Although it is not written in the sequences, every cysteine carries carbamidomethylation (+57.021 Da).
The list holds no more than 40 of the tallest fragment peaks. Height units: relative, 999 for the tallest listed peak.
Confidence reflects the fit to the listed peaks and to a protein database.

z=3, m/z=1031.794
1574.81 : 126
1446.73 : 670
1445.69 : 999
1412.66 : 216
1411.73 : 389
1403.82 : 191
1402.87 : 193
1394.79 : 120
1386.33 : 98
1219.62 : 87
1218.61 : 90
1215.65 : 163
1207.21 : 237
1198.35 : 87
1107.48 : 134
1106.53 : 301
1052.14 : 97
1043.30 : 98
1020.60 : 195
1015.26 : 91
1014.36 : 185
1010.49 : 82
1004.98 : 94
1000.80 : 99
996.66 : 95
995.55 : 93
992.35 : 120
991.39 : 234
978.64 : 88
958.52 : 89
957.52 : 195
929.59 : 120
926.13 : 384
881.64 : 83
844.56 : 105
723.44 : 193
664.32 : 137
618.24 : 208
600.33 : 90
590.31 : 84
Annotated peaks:
* 664.32 = y5
* 991.39 = y8 +NNV
* 1218.61 = y10 +NI
* 1445.69 = y12 +IN
* 723.44 = y12^2+
* 1574.81 = y13 +E
* 881.64 = b14^2+
* 995.55 = b16^2+ +NN
* 1052.14 = b17^2+ +I
* 1215.65 = b20^2+ +NNV
* 1411.73 = b23^2+ +YND
* 1010.49 = b8-NH3
* 929.59 = b15-H2O^2+
* 1402.87 = b23-H2O^2+
* 992.35 = y8 isotope
* 1219.62 = y10 isotope
* 1446.73 = y12 isotope
Candidate sequences:
1. QNLNYHCPTEFDEINNINNVYNDPR | 90%
Chemical formula: C132H193N39O46S; Matched intensity: 53%; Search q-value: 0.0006; Neutral mass: 3092.360 Da; Residues whose order the peaks leave open: Q1-D12, N18-V20, Y21-D23, P24-R25

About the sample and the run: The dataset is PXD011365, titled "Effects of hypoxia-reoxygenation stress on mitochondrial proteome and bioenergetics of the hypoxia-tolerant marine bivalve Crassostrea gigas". The specimen is from Magallana gigas. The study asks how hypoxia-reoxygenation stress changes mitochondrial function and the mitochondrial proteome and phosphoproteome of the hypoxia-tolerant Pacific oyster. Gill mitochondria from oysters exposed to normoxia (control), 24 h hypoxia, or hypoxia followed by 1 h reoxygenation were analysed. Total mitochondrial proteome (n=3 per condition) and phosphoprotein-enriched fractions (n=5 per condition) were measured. Sample conditions: material: gill mitochondria; extract: phosphoprotein-enriched mitochondrial proteins. The protease used was trypsin. Peptides were fragmented with CID. Fragments were measured at unit resolution, so match them within 0.5 m/z.